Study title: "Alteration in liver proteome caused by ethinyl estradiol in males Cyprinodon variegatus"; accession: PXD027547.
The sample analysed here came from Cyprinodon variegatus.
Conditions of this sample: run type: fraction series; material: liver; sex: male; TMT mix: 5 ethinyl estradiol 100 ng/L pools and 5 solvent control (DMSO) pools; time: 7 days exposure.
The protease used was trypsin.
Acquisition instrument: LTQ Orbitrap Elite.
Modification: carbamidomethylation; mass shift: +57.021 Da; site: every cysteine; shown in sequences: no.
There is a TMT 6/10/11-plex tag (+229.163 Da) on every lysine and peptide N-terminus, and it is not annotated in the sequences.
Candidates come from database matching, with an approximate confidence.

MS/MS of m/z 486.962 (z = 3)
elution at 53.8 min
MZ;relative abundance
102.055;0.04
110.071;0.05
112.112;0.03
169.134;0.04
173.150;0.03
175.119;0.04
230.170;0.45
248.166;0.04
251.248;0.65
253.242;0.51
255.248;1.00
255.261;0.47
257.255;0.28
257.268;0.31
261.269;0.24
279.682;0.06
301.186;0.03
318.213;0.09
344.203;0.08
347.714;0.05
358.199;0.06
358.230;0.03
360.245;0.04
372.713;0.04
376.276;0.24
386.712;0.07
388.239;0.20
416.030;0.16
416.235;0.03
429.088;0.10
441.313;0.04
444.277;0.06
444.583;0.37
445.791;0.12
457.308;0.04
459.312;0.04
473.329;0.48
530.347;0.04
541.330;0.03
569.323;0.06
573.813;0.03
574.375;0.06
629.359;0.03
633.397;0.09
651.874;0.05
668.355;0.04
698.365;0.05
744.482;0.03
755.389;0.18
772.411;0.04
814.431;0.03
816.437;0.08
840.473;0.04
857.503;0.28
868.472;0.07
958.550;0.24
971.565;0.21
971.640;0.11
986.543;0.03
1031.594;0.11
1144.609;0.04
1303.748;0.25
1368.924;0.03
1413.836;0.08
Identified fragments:
376.276: y1 +K
473.329: y2 +P
574.375: y3 +T
744.482: y5 +GL
457.308: b2 +AR
358.199: b4^2+ +EE
772.411: b5 +G
386.712: b5^2+
986.543: b7 +LT
569.323: b3-17
698.365: b4-17
755.389: b5-17
868.472: b6-17
958.550: a7
102.055: imm(E)
230.170: intact tag
Peptide: AREEGLTPK (0.99)
Modified residues: only the fixed ones | Calculated monoisotopic mass: 1457.8608 Da | Bond coverage: 6 of 8 | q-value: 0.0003 | Source protein: Methionine--tRNA ligase, cytoplasmic (A0A3Q2GFU8) | Residues: 322-330